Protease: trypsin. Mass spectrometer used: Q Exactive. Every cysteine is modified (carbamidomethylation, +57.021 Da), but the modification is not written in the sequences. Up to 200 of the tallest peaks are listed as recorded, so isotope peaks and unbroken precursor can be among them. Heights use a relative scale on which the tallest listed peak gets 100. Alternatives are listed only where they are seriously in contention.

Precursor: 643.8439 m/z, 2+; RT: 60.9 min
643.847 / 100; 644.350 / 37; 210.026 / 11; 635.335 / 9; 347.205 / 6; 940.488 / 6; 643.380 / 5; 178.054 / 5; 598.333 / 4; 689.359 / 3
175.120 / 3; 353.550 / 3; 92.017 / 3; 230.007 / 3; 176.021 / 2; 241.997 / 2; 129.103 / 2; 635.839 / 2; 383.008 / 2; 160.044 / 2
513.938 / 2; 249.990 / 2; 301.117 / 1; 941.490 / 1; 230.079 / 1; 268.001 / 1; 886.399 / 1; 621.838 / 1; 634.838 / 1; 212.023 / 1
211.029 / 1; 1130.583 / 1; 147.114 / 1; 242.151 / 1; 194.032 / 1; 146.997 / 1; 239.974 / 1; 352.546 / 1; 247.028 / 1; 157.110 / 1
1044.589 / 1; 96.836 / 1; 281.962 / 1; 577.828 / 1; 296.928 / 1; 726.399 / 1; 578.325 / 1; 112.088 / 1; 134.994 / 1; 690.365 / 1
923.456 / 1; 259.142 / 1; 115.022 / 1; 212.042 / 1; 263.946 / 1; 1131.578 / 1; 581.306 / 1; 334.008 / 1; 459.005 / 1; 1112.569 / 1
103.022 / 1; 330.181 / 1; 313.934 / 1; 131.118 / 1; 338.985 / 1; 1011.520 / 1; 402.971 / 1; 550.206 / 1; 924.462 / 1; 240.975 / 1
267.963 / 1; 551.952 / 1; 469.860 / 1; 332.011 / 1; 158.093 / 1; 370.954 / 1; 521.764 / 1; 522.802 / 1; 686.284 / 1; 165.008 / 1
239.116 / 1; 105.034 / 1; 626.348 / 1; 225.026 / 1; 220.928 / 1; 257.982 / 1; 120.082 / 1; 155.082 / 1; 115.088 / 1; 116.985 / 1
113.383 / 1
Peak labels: 175.120 y1 +R, 347.205 y3 +AT, 689.359 y6 +QVD, 1130.583 y11, 598.333 b6, 726.399 b7 +Q, 940.488 b9 +VD, 1011.520 b10 +A, 1112.569 b11 +T, 157.110 y1-H2O, 158.093 y1-NH3, 259.142 y2-NH3, 330.181 y3-NH3, 581.306 b6-NH3, 923.456 b9-NH3, 634.838 precursor-H2O 2+, 635.335 precursor-NH3 2+, 643.847 precursor 2+, 112.088 imm R-NH3, 635.839 precursor-NH3 2+ isotope, 644.350 precursor 2+ isotope, 690.365 y6 isotope, 924.462 b9-NH3 isotope, 941.490 b9 isotope, 1131.578 y11 isotope
Best hit: RGGIVDQVDATR 99%
Mods: none; Molecular formula: C52H91N19O19; Monoisotopic mass: 1285.6739 Da; Precursor error: -0.5 ppm; Cleavages seen: 6 of 11; Neutral mass: 1285.673 Da